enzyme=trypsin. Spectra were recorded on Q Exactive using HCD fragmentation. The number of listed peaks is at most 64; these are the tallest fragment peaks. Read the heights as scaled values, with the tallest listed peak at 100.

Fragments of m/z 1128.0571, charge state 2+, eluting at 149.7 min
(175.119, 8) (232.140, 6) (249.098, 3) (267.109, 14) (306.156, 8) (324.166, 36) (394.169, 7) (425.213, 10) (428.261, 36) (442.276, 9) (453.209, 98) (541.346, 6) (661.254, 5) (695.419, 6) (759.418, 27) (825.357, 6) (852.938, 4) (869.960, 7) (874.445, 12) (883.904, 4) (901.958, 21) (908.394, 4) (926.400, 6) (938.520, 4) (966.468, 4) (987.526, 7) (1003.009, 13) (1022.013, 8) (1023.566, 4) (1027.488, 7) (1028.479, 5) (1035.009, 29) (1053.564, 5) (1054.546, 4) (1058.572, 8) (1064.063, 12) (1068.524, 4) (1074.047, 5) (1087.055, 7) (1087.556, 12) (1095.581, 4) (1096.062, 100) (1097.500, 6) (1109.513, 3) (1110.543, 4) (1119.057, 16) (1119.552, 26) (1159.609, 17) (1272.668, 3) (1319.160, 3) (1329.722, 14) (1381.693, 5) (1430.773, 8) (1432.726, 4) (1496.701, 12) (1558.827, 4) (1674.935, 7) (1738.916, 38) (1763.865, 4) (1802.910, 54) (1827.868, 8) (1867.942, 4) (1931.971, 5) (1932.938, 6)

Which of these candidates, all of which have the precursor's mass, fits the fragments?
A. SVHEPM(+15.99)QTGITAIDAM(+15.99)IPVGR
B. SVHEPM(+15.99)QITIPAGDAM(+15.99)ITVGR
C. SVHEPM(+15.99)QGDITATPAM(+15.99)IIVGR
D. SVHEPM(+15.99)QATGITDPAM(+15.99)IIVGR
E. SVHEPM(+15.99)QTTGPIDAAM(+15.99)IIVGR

A fits best. The number of matched b and y ions is 24 for A, 12 for B, 12 for C, 13 for D and 14 for E.

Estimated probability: 99%
Annotated peaks: 175.119 is y(1) | 232.140 is y(2) | 249.098 is int HE-H2O | 267.109 is int HE | 306.156 is b(3)-H2O | 324.166 is b(3) | 425.213 is a(4) | 428.261 is y(4) | 453.209 is b(4) | 541.346 is y(5) | 695.419 is y(7)-CH4SO | 759.418 is y(7) | 825.357 is b(7) | 869.960 is y(17)-CH4SO 2+ | 874.445 is y(8) | 901.958 is y(17) 2+ | 908.394 is b(8)-H2O | 926.400 is b(8) | 966.468 is y(18) 2+ | 987.526 is y(9) | 1003.009 is y(19)-CH4SO 2+ | 1035.009 is y(19) 2+ | 1058.572 is y(10) | 1096.062 is precursor-CH4SO 2+ | 1119.057 is precursor-H2O 2+ | 1119.552 is precursor-NH3 2+ | 1159.609 is y(11) | 1329.722 is y(13) | 1381.693 is b(13) | 1430.773 is y(14) | 1496.701 is b(14) | 1558.827 is y(15) | 1738.916 is y(17)-CH4SO | 1763.865 is b(17)-CH4SO | 1802.910 is y(17) | 1827.868 is b(17) | 1931.971 is y(18)